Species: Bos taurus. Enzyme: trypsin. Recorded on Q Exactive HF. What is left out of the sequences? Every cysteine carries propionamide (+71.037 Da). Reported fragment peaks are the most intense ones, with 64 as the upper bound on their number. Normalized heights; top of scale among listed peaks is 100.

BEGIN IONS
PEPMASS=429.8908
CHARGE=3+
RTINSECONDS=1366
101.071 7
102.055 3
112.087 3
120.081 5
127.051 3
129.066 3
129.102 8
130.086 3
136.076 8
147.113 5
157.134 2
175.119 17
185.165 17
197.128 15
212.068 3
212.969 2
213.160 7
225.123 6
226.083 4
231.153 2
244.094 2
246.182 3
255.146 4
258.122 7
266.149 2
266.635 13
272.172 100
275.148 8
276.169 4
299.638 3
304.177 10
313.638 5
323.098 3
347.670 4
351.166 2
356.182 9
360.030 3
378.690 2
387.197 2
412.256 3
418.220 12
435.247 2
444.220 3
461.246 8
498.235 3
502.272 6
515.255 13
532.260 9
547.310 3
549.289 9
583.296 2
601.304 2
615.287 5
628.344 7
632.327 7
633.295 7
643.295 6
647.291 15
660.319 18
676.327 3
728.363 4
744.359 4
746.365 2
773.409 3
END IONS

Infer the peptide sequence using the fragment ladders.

The precursor sits at m/z 429.8908 with charge 3+, so the neutral mass is 1286.651 Da.

y series read C-terminus first; origin at water plus a proton (19.018):
y1 175.119: +156.101 = R
y2 272.172: +97.053 = P
y3 387.197: +115.025 = D
y4 515.255: +128.058 = Q
y5 628.344: +113.089 = L/I
MH+ minus the last y ion: 659.31 = residues not identified by this step

b-ion ladder, read starting at the N-terminus, from a single proton (1.007):
b2 304.177: +303.170 = possibly F + R
b3 418.220: +114.043 = N
b4 532.260: +114.040 = N
b5 660.319: +128.059 = Q
b6 773.409: +113.090 = L/I

What the steps support is <gap 303.170>NNQLQDPR; they leave the rest open. Leu and Ile weigh the same, so both are written L.

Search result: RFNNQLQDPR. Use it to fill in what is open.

303.170: RF, 303.170 by calculation
Total: 1286.648 Da calculated, 1286.651 Da from the precursor.

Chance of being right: 99%
Matched peaks: 101.071: imm. Q, 112.087: imm. R-NH3, 120.081: imm. F, 175.119: y1, 244.094: internal QD, 255.146: y2-NH3, 258.122: b4-NH3^2+, 266.635: b4^2+, 272.172: y2, 304.177: b2, 378.690: b6-NH3^2+, 387.197: y3, 418.220: b3, 498.235: y4-NH3, 515.255: y4, 532.260: b4, 628.344: y5, 632.327: a5, 643.295: b5-NH3, 660.319: b5, 773.409: b6